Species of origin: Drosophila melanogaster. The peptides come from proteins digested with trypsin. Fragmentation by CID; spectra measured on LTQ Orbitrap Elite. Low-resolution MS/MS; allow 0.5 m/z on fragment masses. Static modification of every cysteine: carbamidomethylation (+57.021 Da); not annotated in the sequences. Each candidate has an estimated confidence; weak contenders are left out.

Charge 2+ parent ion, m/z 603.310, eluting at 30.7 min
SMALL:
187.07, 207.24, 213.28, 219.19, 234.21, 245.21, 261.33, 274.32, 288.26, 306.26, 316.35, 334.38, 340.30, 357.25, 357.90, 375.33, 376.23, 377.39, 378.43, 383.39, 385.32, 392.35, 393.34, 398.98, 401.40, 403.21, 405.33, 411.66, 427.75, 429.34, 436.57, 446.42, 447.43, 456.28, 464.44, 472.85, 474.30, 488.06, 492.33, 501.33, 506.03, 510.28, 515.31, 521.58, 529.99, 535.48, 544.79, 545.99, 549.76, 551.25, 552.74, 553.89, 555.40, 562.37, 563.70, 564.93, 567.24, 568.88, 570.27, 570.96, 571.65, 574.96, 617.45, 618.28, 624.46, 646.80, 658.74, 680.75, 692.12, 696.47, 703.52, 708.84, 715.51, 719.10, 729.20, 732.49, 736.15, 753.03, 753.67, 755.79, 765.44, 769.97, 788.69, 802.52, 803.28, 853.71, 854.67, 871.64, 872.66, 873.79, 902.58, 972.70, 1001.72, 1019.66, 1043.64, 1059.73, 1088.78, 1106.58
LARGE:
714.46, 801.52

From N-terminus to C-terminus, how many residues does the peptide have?
The peptide has 12 residues.

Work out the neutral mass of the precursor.
It comes to 1204.605 Da, via (m/z − 1.00728) × 2.

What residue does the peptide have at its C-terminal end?
K, that is, lysine.

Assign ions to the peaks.
617.45 is y6 | 714.46 is y7 | 357.90 is y7^2+ | 801.52 is y8 | 872.66 is y9 | 1019.66 is y10 | 334.38 is b3 | 405.33 is b4 | 492.33 is b5 | 871.64 is b9 | 696.47 is y7-H2O | 392.35 is y8-H2O^2+ | 501.33 is y10-H2O^2+ | 316.35 is b3-H2O | 474.30 is b5-H2O | 306.26 is a3 | 377.39 is a4 | 618.28 is y6 13C | 715.51 is y7 13C | 802.52 is y8 13C | 873.79 is y9 13C

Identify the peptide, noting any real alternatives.
1. VSFASPPNATSK: near certain, 99%

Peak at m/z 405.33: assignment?
The signal at m/z 405.33 is annotated b4: the first 4 residues (VSFA), charge 1+.